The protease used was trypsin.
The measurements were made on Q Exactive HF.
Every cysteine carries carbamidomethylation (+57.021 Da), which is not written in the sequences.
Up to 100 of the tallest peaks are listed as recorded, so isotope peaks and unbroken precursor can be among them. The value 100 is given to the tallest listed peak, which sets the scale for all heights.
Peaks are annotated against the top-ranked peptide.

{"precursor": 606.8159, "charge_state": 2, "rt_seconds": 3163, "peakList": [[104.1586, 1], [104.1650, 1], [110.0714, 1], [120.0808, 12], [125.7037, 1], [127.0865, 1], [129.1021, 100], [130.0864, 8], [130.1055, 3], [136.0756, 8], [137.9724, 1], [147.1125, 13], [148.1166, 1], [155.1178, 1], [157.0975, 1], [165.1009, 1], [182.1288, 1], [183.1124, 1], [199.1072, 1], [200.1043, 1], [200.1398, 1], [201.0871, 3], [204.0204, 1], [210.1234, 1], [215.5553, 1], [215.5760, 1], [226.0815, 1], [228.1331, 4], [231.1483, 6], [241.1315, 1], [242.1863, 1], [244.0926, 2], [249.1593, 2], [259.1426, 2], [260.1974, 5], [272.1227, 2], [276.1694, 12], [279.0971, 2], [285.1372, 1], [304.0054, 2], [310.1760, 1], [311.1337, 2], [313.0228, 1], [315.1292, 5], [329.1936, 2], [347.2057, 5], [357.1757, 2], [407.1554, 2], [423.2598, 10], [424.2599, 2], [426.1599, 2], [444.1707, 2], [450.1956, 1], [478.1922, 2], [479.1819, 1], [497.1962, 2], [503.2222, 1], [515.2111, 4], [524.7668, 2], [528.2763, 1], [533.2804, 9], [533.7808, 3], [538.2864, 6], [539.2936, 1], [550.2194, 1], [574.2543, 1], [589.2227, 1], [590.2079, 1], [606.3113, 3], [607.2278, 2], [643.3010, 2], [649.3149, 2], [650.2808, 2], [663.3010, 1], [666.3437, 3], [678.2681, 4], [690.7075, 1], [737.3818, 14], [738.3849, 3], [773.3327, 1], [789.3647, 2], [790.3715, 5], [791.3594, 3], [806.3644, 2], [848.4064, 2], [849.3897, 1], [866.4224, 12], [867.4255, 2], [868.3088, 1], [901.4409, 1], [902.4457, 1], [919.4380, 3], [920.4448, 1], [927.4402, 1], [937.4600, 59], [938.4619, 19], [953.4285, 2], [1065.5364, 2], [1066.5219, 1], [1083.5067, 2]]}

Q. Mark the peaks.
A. y1+ +K (147.1125), y2+ +L (260.1974), y3+ +Y (423.2598), y4+ +D (538.2864), y5+ +Q (666.3437), y6+ +A (737.3818), y7+ +E (866.4224), y8+ +A (937.4600), y9++ +K (533.2804), b2+ +FK (276.1694), b3+ +A (347.2057), b7+ (790.3715), b8+ +Y (953.4285), b9+ +L (1066.5219), y1-H2O+ (129.1021), y1-NH3+ (130.0864), y2-H2O+ (242.1863), y5-NH3+ (649.3149), y7-H2O+ (848.4064), y7-NH3+ (849.3897), b2-NH3+ (259.1426), b3-H2O+ (329.1936), internal AQ (200.1043), internal KA (200.1398), internal AE (201.0871), internal QD (244.0926), internal AEA (272.1227), internal DY (279.0971), internal AQD (315.1292), internal QDY (407.1554), internal EAQD (444.1707), internal AQDY (478.1922), imm F (120.0808), imm Y (136.0756), y1-H2O+ iso1 (130.1055), y1+ iso1 (148.1166), y3+ iso1 (424.2599), y9++ iso1 (533.7808), y4+ iso1 (539.2936), y6+ iso1 (738.3849), y7+ iso1 (867.4255), y8+ iso1 (938.4619)

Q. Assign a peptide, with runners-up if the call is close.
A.
1) FKAEAQDYLK (99%)

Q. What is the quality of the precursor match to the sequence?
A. The deviation from the calculated m/z of 606.8166 is -1.1 ppm.

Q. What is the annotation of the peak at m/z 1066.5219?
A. The ion observed at m/z 1066.5219 is b9+. It represents the first 9 residues (FKAEAQDYL), charge 1+.